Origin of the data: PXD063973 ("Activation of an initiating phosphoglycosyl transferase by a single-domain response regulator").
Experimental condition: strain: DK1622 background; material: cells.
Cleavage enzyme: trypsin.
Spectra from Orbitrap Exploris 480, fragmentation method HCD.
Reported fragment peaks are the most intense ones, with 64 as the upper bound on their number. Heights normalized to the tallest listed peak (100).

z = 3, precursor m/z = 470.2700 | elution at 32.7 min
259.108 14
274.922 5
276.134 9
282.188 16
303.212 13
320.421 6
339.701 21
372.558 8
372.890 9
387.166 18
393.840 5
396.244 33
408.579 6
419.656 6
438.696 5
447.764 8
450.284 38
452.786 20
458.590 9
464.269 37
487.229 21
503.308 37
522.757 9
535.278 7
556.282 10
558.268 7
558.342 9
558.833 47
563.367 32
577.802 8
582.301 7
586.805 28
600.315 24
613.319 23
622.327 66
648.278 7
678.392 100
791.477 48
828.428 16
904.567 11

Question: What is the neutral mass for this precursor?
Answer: Result 1407.788 Da; calc: (m/z − 1.00728) × 3.

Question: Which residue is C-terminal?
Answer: R = arginine.

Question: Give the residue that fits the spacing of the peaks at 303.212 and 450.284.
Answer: The spacing comes out at 147.072. That corresponds to phenylalanine (F), residue mass 147.068.

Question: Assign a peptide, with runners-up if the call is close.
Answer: QFQTLIDIFKR
P(correct): 0.99
Next best: none close

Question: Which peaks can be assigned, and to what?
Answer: 259.11 [b_2-NH3+], 276.13 [b_2+], 282.19 [y_4++], 303.21 [y_2+], 339.70 [y_5++], 387.17 [b_3-NH3+], 396.24 [y_6++], 450.28 [y_3+], 452.79 [y_7++], 464.27 [p-H2O+++], 487.23 [b_4-H2O+], 503.31 [y_8++], 558.34 [y_9-H2O++], 558.83 [y_9-NH3++], 563.37 [y_4+], 600.32 [b_5-H2O+], 678.39 [y_5+], 791.48 [y_6+], 828.43 [b_7-H2O+], 904.57 [y_7+]

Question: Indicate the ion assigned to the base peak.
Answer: mz=678.392; ion=y_5+; description=the last 5 residues (DIFKR), charge 1+

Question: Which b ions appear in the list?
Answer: b2.

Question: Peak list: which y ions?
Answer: y2, y3, y4, y5, y6, y7 and y8.